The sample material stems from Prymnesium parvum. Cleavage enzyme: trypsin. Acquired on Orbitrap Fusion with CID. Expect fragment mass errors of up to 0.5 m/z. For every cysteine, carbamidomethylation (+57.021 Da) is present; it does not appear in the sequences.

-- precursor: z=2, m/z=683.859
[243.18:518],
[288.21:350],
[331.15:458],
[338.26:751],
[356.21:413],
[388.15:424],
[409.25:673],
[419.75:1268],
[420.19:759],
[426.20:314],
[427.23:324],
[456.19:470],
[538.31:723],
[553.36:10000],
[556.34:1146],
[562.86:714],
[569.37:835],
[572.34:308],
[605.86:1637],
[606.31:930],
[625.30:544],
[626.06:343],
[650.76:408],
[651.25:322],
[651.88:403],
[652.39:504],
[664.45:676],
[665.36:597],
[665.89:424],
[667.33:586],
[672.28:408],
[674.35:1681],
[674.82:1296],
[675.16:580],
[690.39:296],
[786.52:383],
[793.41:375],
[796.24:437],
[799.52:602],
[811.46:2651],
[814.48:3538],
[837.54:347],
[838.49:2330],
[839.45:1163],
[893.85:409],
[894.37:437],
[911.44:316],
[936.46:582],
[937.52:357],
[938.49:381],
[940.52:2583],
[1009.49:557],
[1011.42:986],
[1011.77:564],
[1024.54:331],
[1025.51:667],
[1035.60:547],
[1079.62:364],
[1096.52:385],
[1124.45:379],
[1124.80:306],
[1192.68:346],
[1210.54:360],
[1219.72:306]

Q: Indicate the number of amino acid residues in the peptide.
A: The peptide has 12 residues.

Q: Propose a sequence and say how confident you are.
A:
- ELLAEEEPPALR: firm, 99%

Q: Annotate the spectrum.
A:
y5: 553.36
b7: 814.48
y7: 811.46
y8: 940.52
precursor-H2O++: 674.82
b5: 556.34
y9: 1011.42
b3-H2O: 338.26
b5-H2O: 538.31
y10++: 562.86
y6-H2O: 664.45
b4-H2O: 409.25
b6-H2O: 667.33
b2: 243.18
b3: 356.21
y7-H2O: 793.41
b10: 1079.62
y2: 288.21
b11: 1192.68
b4: 427.23
b8: 911.44
y11-H2O: 1219.72

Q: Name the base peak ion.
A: m/z 553.36: y5, the last 5 residues (PPALR), charge 1+.